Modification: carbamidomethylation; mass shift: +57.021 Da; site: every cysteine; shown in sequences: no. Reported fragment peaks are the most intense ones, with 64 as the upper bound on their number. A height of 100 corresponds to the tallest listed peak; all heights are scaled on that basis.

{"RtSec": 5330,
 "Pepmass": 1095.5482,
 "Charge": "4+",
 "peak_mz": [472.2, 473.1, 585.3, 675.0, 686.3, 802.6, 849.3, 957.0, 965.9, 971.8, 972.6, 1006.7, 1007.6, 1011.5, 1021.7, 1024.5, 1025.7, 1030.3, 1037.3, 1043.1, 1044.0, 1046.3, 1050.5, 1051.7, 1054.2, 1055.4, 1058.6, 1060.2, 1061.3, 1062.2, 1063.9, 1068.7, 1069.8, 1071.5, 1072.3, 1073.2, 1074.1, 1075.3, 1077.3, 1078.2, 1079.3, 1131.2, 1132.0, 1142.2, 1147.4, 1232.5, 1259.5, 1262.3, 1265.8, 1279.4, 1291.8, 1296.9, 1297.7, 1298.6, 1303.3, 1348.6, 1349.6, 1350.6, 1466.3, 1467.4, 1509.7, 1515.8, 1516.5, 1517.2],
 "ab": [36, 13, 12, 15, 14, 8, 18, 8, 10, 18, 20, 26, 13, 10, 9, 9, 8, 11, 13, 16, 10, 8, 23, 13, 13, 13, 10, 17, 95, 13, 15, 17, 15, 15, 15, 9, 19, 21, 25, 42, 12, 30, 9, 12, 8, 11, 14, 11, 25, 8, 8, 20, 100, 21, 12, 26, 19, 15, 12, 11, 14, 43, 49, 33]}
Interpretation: TQSNLPTSLEGLSNLSDVDLSCNDLTRVPECLYTLPSLR as its M+1 isotope
Conf.: 85%
Modified residues: only the fixed ones; Chemical formula: C185H305N51O67S2; Cleavages seen: 9 of 38; Neutral mass: 4378.164 Da (M+1 peak); Order not fixed by the main ion series: T1-E10, G11-L20, S21-T26, P29-L32, P36-R39
Matched peaks: 472.2 -> y4, 585.3 -> y5, 686.3 -> y6, 849.3 -> y7, 1348.6 -> y11, 675.0 -> y11++, 802.6 -> y13++, 1147.4 -> y19++, 1071.5 -> b10, 1043.1 -> b20++, 1466.3 -> b27++, 1515.8 -> b28++, 473.1 -> y4 isotope, 1349.6 -> y11 isotope

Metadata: Proteins were subjected to digestion with trypsin. The technique used to fragment the peptides was CID. Fragment masses are of low resolution, good to about 0.5 m/z.